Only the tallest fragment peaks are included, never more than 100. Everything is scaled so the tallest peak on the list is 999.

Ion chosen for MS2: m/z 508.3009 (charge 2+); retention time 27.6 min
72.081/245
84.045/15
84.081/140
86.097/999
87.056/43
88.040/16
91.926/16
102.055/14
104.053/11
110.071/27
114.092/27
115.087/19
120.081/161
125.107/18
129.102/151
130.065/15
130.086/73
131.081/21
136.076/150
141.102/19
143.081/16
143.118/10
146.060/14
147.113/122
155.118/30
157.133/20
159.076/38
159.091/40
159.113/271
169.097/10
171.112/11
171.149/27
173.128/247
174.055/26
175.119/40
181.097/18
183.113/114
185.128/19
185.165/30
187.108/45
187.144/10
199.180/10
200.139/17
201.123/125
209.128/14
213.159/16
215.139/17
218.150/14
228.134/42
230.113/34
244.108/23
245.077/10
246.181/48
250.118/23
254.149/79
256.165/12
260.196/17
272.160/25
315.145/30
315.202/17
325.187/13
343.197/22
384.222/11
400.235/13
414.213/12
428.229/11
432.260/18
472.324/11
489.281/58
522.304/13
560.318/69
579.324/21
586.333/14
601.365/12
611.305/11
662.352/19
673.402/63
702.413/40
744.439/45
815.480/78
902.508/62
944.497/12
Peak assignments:
72.081  immonium V
84.081  immonium K-NH3
86.097  immonium L/I
115.087  int. AA-CO
129.102  y1-H2O
130.086  y1-NH3
131.081  int. SA-CO
143.081  int. AA
147.113  y1
157.133  int. AL-CO
159.076  int. SA
159.091  immonium W
173.128  a2
183.113  b2-H2O
185.128  int. AL
201.123  b2
230.113  int. SAA
244.108  int. GW
246.181  y2
254.149  b3-H2O
256.165  int. AAL
272.160  b3
315.145  int. AGW
315.202  a4
325.187  b4-H2O
343.197  b4
414.213  int. AGWV
428.229  int. LAGW
432.260  y3
489.281  y4
560.318  y5
673.402  y6
744.439  y7
815.480  y8
902.508  y9
Sequence: LSAALAGWVK - 99%
Modified residues: none
Molecular formula: C48H78N12O12
Mass error: +1.0 ppm
Matched intensity: 68%
Backbone bonds with an ion: 9 of 9
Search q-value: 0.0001
Taxon: Acetivibrio thermocellus
Neutral mass: 1014.587 Da
Order taken from the database: none

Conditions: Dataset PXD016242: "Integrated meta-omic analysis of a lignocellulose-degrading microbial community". Recorded for this sample: organism: SEM1b microbial consortium (Ruminiclostridium thermocellum, Coprothermobacter proteolyticus, Methanothermobacter thermautotrophicus and others); material: cells from culture; medium: spruce cellulose medium; time: 13 h. Digestion was done with trypsin. Instrument: Q Exactive (fragmentation by HCD).